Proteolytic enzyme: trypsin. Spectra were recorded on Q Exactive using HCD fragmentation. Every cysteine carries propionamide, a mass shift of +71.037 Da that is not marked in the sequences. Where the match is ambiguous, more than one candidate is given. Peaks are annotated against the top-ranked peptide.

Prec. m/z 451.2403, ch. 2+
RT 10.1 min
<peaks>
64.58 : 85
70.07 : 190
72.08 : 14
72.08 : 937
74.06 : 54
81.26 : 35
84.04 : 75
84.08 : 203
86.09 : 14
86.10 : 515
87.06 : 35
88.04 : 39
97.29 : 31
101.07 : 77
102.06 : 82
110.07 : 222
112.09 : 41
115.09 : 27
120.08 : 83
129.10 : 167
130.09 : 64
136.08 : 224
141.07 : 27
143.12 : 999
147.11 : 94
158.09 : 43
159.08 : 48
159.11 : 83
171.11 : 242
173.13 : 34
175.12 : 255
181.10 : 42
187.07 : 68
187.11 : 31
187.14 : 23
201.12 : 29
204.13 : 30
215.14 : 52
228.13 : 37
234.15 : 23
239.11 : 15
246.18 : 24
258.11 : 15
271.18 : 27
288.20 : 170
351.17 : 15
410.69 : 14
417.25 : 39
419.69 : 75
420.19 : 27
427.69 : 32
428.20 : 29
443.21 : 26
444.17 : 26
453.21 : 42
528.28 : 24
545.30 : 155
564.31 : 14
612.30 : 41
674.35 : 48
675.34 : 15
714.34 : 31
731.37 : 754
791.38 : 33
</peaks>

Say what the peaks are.
175.12: y1 +R, 288.20: y2 +L, 417.25: y3 +E, 545.30: y4 +Q, 674.35: y5 +E, 731.37: y6 +G, 171.11: b2 +AV, 228.13: b3 +G, 158.09: y1-NH3, 271.18: y2-NH3, 528.28: y4-NH3, 714.34: y6-NH3, 143.12: a2, 159.08: int. GE-CO, 187.07: int. GE, 258.11: int. EQ, 444.17: int. GEQE, 72.08: imm. V, 84.04: imm. E-H2O, 86.10: imm. L/I, 101.07: imm. Q, 102.06: imm. E, 112.09: imm. R-NH3

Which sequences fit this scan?
AVGEQELR - secure